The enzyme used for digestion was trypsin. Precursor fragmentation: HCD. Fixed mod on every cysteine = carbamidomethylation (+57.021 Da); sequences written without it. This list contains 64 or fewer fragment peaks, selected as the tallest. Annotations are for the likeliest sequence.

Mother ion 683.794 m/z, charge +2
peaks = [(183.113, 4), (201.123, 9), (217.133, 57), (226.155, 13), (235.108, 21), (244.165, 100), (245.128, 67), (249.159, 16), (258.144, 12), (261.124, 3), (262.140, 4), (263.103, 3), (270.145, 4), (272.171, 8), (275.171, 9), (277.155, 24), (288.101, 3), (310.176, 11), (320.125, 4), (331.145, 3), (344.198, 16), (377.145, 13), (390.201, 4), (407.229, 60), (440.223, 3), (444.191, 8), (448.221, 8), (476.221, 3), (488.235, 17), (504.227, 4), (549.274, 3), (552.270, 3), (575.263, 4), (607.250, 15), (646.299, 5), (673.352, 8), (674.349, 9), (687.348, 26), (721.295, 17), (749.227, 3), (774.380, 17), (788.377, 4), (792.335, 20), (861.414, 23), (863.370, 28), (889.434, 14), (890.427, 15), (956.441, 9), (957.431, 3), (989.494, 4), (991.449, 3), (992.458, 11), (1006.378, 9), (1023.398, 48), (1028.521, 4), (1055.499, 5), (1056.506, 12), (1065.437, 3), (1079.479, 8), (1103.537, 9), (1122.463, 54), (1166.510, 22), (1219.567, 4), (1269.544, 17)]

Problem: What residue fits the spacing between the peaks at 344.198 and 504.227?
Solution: Delta = 160.029; match: cysteine (C) with carbamidomethylation (residue mass 160.031).

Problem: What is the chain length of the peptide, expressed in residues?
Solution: The peptide is 12 residues long.

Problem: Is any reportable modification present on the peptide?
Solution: Nope.

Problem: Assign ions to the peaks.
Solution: y2 +QK = 275.171, y3 +D = 390.201, y5 +GC = 607.250, y6 +N = 721.295, y7 +A = 792.335, y8 +A = 863.370, y9 +C = 1023.398, y10 +V = 1122.463, y11 +F = 1269.544, b2 +PF = 245.128, b3 +V = 344.198, b4 +C = 504.227, b5 +A = 575.263, b6 +A = 646.299, y2-NH3 = 258.144, y9-NH3 = 1006.378, a2 = 217.133, int(VCA) = 331.145

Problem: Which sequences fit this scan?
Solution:
#1 PFVCAANGCDQK, 99%

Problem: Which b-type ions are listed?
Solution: b2, b3, b4, b5 and b6.

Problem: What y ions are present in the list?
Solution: y2, y3, y5, y6, y7, y8, y9, y10 and y11.